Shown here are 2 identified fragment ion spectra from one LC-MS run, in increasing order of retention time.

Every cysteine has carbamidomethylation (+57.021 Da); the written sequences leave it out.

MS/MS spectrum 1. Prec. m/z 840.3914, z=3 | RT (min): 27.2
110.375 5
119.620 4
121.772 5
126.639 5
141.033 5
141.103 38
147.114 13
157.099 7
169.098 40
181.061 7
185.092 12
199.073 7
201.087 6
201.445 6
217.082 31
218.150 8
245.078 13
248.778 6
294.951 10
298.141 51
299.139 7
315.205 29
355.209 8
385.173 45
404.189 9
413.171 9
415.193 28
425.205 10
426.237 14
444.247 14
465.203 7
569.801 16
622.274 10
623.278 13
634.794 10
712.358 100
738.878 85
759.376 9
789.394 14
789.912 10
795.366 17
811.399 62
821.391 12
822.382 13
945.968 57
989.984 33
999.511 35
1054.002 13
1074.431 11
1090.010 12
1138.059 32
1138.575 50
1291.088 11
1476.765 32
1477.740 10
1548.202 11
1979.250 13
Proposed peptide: DEPAESPSETPGPSPAGPTRDEPAK [90%]
Modified residues: none; Theoretical neutral mass: 2518.1460 Da; Protein: Opioid growth factor receptor (OGFR, Q9NZT2); Order taken from the database: D1-E2, P3-A4, E5-S6, P7-E9, P11-S14, P15-D21
Peaks accounted for: 147.114 = y1, 218.150 = y2, 315.205 = y3, 444.247 = y4, 1138.575 = y11, 569.801 = y11^2, 1476.765 = y15, 738.878 = y15^2, 789.394 = y16^2, 945.968 = y19^2, 1054.002 = y21^2, 1138.059 = y23^2, 245.078 = b2, 413.171 = b4, 426.237 = y4-H2O, 217.082 = a2, 385.173 = a4, 298.141 = internal EPA, 355.209 = internal PTR

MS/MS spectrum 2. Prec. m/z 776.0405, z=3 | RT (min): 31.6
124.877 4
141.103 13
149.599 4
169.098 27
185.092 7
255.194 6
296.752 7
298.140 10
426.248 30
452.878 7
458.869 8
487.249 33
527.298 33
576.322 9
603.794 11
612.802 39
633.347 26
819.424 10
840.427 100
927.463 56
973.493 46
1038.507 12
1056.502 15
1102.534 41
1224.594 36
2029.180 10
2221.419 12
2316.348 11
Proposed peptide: PGPRPAGPAGDEPAESPSETPGPR [90%]
Modified residues: none; Theoretical neutral mass: 2325.0986 Da; Protein: Opioid growth factor receptor (OGFR, Q9NZT2); Order taken from the database: P1-G7, P8-D11, P13-A14, P17-E19, P21-R24
Peaks accounted for: 426.248 = y4, 527.298 = y5, 840.427 = y8, 927.463 = y9, 1056.502 = y10, 1224.594 = y12, 612.802 = y12^2, 633.347 = b7, 973.493 = b11, 487.249 = b11^2, 1102.534 = b12, 603.794 = y12-H2O^2, 141.103 = internal PA-CO, 169.098 = internal PA, 185.092 = internal SP, 298.140 = internal EPA

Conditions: Derived from Homo sapiens. The peptide ions were fragmented by HCD.